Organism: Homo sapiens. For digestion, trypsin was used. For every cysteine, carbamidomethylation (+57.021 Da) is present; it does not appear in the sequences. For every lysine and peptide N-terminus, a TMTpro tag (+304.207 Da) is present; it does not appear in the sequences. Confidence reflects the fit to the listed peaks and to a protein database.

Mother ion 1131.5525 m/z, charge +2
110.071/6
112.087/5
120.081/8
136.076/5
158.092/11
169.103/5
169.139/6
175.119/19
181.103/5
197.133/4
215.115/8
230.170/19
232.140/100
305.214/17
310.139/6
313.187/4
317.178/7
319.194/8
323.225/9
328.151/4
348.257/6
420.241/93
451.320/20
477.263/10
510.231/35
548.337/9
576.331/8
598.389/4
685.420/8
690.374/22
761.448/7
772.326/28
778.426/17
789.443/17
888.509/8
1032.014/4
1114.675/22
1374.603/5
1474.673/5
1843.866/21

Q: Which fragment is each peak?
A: 175.119 = y1 | 232.140 = y2 | 510.231 = y4 | 772.326 = y6 | 1374.603 = y12 | 420.241 = b1 | 477.263 = b2 | 576.331 = b3 | 690.374 = b4 | 789.443 = b5 | 888.509 = b6 | 158.092 = y1-NH3 | 215.115 = y2-NH3 | 548.337 = a3 | 761.448 = a5 | 313.187 = int VNV | 112.087 = immonium R-NH3 | 120.081 = immonium F | 136.076 = immonium Y | 305.214 = whole tag

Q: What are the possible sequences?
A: N(+0.98)GVNVVSGPVFDFDYDGR [99%]

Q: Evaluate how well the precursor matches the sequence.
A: The error is -0.9 ppm, given a calculated m/z of 1131.5535.